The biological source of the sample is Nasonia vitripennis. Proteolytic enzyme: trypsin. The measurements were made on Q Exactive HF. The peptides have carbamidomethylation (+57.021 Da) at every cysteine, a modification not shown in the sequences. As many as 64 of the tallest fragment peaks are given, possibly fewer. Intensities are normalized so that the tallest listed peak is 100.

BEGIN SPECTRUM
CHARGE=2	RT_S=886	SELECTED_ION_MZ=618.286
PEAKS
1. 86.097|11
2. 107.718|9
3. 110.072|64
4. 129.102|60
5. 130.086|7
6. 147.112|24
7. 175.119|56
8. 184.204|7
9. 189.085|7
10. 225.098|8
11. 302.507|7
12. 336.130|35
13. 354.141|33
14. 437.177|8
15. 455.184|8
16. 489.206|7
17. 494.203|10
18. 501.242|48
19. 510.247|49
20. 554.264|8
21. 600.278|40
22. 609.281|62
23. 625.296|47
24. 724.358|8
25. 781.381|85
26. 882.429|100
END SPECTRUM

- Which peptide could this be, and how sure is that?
  ESHTGVAYTDR
Probability correct: 0.99
Close rivals: none

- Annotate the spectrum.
  imm H = 110.072; y1 = 175.119; a2 = 189.085; internal SH = 225.098; b3-H2O = 336.130; b3 = 354.141; b4-H2O = 437.177; b4 = 455.184; b5-H2O = 494.203; y9-H2O^2 = 501.242; y9^2 = 510.247; y4 = 554.264; prec-H2O^2 = 609.281; y5 = 625.296; y6 = 724.358; y7 = 781.381; y8 = 882.429

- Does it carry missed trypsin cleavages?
  None present.

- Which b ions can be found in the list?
  b3 and b4.

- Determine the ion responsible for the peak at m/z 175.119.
  m/z 175.119 = y1; the last residue (R), charge 1+.

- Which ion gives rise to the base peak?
  m/z: 882.429 | Ion: y8 | Description: the last 8 residues (TGVAYTDR), charge 1+